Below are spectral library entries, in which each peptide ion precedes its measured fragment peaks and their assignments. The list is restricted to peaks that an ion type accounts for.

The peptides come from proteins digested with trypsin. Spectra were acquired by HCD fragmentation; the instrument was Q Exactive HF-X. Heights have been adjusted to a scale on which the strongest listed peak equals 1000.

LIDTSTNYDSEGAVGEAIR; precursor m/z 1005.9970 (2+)
> 175.121	315 = y1
> 189.089	78 = int TS
> 199.183	796 = a2
> 217.084	234 = int DT
> 227.178	391 = b2
> 288.207	136 = y2
> 312.160	62 = int IDT-H2O
> 330.171	91 = int IDT
> 342.206	373 = b3
> 359.244	336 = y3
> 425.246	74 = b4-H2O
> 443.256	263 = b4
> 488.289	111 = y4
> 512.278	141 = b5-H2O
> 530.290	64 = b5
> 545.311	1000 = y5
> 613.328	76 = b6-H2O
> 644.381	437 = y6
> 715.419	147 = y7
> 745.382	68 = b7
> 772.441	676 = y8
> 901.485	244 = y9
> 908.448	95 = b8
> 988.515	656 = y10
> 997.491	84 = precursor-NH3²⁺
> 1103.545	860 = y11
> 1266.612	489 = y12
> 1380.656	436 = y13
> 1481.707	312 = y14
> 1568.737	249 = y15
> 1669.779	73 = y16
> 1784.823	127 = y17
Chance of being right: 99%

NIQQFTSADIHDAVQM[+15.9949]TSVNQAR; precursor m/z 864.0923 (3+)
> 101.073	186 = imm(Q)
> 120.082	172 = imm(F)
> 175.121	98 = y1
> 200.142	1000 = a2
> 228.137	357 = b2
> 257.127	201 = int QQ
> 276.137	210 = int QF
> 356.197	240 = b3
> 484.257	133 = b4
> 488.268	131 = y4
> 674.367	133 = y6
> 736.855	127 = y13²⁺
> 775.411	130 = y7
> 793.400	177 = y14²⁺
> 886.439	98 = y16²⁺
> 922.453	116 = y8
> 929.949	182 = y17²⁺
> 948.480	90 = y18-CH4SO²⁺
> 980.475	310 = y18²⁺
> 1022.011	84 = y19-CH4SO²⁺
> 1050.516	159 = y9
> 1054.009	309 = y19²⁺
> 1109.529	209 = y20-NH3²⁺
> 1118.044	185 = y20²⁺
> 1173.563	215 = y21-NH3²⁺
> 1182.076	114 = y21²⁺
> 1220.615	85 = y11
> 1335.649	80 = y12
Chance of being right: 99%

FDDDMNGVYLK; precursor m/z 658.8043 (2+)
> 120.082	1000 = imm(F)
> 129.104	126 = y1-H2O
> 130.088	85 = y1-NH3
> 136.077	82 = imm(Y)
> 147.115	202 = y1
> 235.114	193 = a2
> 260.200	120 = y2
> 263.106	178 = b2
> 423.266	185 = y3
> 493.163	53 = b4
> 579.358	84 = y5
> 693.402	113 = y6
> 824.448	109 = y7
> 939.475	78 = y8
> 1054.496	223 = y9
> 1169.529	151 = y10
Chance of being right: 99%

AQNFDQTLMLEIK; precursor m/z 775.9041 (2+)
> 120.082	846 = imm(F)
> 129.104	415 = y1-H2O
> 147.115	535 = y1
> 183.079	412 = b2-NH3
> 200.106	1000 = b2
> 260.201	323 = y2
> 314.150	576 = b3
> 502.331	256 = y4
> 633.374	302 = y5
> 847.505	310 = y7
> 975.569	254 = y8
> 1090.590	624 = y9
> 1237.667	265 = y10
> 1351.708	471 = y11
Chance of being right: 90%